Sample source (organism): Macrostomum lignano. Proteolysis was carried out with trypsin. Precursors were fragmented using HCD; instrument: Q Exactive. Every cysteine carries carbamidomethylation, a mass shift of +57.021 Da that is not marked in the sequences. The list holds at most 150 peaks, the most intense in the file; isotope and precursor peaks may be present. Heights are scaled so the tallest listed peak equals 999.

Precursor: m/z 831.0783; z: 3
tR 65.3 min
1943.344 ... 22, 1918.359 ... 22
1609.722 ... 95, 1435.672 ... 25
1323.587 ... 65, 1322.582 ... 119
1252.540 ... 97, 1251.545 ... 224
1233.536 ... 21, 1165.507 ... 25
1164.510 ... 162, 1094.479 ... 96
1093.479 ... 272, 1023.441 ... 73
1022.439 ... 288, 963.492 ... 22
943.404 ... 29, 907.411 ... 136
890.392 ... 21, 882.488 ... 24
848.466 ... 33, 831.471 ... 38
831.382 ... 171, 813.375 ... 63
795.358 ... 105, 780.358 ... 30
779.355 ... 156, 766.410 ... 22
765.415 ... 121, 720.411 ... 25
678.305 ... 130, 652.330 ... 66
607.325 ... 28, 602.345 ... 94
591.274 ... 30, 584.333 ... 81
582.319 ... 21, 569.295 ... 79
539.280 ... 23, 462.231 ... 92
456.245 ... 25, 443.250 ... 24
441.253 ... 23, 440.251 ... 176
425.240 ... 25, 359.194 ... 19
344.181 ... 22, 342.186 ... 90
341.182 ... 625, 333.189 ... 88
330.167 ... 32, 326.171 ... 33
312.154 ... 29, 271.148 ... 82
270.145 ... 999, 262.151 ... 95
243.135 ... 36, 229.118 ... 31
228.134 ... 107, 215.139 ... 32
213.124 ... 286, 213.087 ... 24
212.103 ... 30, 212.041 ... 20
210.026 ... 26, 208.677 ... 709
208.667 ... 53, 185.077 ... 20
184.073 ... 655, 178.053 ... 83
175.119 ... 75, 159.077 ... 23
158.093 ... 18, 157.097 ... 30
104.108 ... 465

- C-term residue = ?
  The residue is arginine (R).

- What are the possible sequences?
  [Acetyl]-AVGAVETLVSSLASAADQTSEEASR
How sure: very high

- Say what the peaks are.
  y1 = 175.119; y2 = 262.151; y3 = 333.189; y4 = 462.231; y5 = 591.274; y6 = 678.305; y7 = 779.355; y8 = 907.411; y9 = 1022.439; y10 = 1093.479; y11 = 1164.510; y12 = 1251.545; y13 = 1322.582; y14 = 1435.672; y16 = 1609.722; b2 = 213.124; b3 = 270.145; b4 = 341.182; b5 = 440.251; b6 = 569.295; b9 = 882.488; y1-NH3 = 158.093; y8-NH3 = 890.392; y12-H2O = 1233.536; b7-H2O = 652.330; b8-H2O = 765.415; internal-VG = 157.097; internal-AS = 159.077; internal-TL = 215.139; internal-VGA = 228.134; internal-VE = 229.118; internal-VET-H2O = 312.154; internal-ETL-H2O = 326.171; internal-VET = 330.167; internal-ETL = 344.181; internal-SSLA = 359.194; internal-VETL = 443.250; b3 iso1 = 271.148; b4 iso1 = 342.186; b5 iso1 = 441.253; y7 iso1 = 780.358; y9 iso1 = 1023.441; y10 iso1 = 1094.479; y11 iso1 = 1165.507; y12 iso1 = 1252.540; y13 iso1 = 1323.587